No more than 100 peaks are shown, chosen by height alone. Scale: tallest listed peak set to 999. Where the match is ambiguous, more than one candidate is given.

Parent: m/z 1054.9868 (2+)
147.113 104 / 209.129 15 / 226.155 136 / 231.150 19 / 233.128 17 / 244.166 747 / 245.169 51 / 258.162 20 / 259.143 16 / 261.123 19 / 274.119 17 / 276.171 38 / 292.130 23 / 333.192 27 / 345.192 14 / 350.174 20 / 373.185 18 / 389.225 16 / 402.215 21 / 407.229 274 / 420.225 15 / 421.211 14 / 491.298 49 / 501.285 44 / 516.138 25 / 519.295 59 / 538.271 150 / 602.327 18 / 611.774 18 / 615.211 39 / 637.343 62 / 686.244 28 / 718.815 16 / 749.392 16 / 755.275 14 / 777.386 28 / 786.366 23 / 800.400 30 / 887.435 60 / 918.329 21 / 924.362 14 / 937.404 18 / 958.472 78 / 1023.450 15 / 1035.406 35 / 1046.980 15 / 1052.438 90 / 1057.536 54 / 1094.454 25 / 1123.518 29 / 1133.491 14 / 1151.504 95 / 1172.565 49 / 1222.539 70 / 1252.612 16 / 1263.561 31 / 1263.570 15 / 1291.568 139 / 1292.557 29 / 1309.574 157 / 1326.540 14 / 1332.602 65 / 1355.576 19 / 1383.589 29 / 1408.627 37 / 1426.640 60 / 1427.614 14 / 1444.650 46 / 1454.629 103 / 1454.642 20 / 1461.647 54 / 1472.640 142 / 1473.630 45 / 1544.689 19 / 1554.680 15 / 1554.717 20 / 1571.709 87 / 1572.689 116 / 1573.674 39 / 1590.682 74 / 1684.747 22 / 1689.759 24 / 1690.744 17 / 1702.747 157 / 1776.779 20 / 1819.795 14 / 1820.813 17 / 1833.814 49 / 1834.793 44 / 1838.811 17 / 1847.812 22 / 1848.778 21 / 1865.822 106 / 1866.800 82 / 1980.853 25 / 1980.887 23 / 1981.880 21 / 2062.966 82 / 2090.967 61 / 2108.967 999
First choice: KFGSVT(+27.99)EC(+57.02)DVASYVMYPK, 90%
Modified residues: formylation on T6 and carbamidomethylation on C8 | Chemical formula: C94H141N21O30S2 | Monoisotopic mass: 2107.9595 Da | Precursor error: -0.2 ppm | Intensity explained: 83% | Observed mass: 2107.959 Da | Residues the ladder does not order: none
Fragment annotation: 147.11 (y1), 226.16 (y2-18), 233.13 (internal-YP-28), 244.17 (y2), 245.17 (y2 13C), 258.16 (b2-18), 259.14 (b2-17), 261.12 (internal-YP), 274.12 (internal-FGS-18), 276.17 (b2), 292.13 (internal-FGS), 333.19 (b3), 350.17 (internal-SYV), 402.22 (b4-18), 407.23 (y3), 420.23 (b4), 421.21 (internal-VASY), 491.30 (a5), 501.29 (b5-18), 519.30 (b5), 538.27 (y4), 611.77 (b11^2), 637.34 (y5), 777.39 (b7), 786.37 (b14^2), 800.40 (y6), 887.44 (y7), 937.40 (b8), 958.47 (y8), 1035.41 (b9-17), 1052.44 (b9), 1057.54 (y9), 1123.52 (a10), 1133.49 (b10-18), 1151.50 (b10), 1172.57 (y10), 1222.54 (b11), 1291.57 (b12-18), 1309.57 (b12), 1332.60 (y11), 1444.65 (a13), 1454.63 (b13-18), 1461.65 (y12), 1472.64 (b13), 1473.63 (b13 13C), 1554.68 (b14-17), 1571.71 (b14), 1572.69 (y13-18), 1590.68 (y13), 1684.75 (b15-18), 1689.76 (y14), 1702.75 (b15), 1776.78 (y15), 1833.81 (y16), 1847.81 (b16-18), 1848.78 (b16-17), 1865.82 (b16), 1980.89 (y17), 1981.88 (y17 13C), 2108.97 (precursor)

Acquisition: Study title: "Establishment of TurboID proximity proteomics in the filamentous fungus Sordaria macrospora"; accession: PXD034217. Source species: Sordaria macrospora. Sample details: material: mycelium; medium: Sordaria Westergaard's medium with 50 nM biotin and 40 mg/L arginine; time: 4 days growth; treatment: biotin boost 10 µM, 30 min; extract: biotin affinity purification (Strep-Tactin). The peptides result from digestion with trypsin. The mass spectrometer used for acquisition was Q Exactive HF. Fragments with a clear isotope pattern were recalculated as singly charged ions.